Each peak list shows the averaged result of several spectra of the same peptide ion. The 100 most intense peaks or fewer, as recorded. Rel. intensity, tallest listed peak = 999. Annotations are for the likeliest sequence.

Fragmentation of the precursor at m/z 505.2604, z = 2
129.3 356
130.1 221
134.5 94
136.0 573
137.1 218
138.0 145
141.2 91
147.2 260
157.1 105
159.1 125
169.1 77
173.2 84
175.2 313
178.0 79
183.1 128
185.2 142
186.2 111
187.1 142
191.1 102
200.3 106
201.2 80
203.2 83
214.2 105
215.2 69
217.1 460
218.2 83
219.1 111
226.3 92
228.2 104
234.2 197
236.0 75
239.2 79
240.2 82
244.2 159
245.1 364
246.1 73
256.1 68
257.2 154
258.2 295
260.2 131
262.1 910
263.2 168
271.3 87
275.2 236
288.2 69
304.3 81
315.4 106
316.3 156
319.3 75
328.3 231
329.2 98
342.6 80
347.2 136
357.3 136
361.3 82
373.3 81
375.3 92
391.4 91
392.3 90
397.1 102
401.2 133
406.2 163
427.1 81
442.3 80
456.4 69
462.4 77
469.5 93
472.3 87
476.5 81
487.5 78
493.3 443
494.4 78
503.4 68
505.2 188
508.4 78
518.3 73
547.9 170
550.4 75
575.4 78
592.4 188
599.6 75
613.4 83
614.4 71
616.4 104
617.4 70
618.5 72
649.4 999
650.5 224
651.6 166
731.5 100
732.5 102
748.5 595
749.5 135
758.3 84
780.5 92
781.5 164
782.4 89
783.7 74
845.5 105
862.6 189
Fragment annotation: 147.2 (y1) | 275.2 (y2) | 406.2 (y3) | 493.3 (y4) | 592.4 (y5) | 649.4 (y6) | 748.5 (y7) | 862.6 (y8) | 262.1 (b2) | 361.3 (b3) | 257.2 (y2-H2O) | 575.4 (y5-NH3) | 731.5 (y7-NH3) | 244.2 (b2-H2O) | 245.1 (b2-NH3) | 401.2 (b4-NH3) | 234.2 (a2) | 845.5 (y8-NH3 or b8-H2O) | 494.4 (y4 isotope) | 650.5 (y6 isotope) | 749.5 (y7 isotope)
Best match: FNVGVSMQK
How sure: high
Formula: C44H72N12O13S
Calculated mass: 1008.5063 Da
Intensity explained: 38%
Backbone bonds with an ion: 8 of 8
Order not shown by the fragments: none

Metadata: Origin (species): Zea mays. Which fragmentation method? HCD. MS2 resolution: low (0.5 m/z tolerance).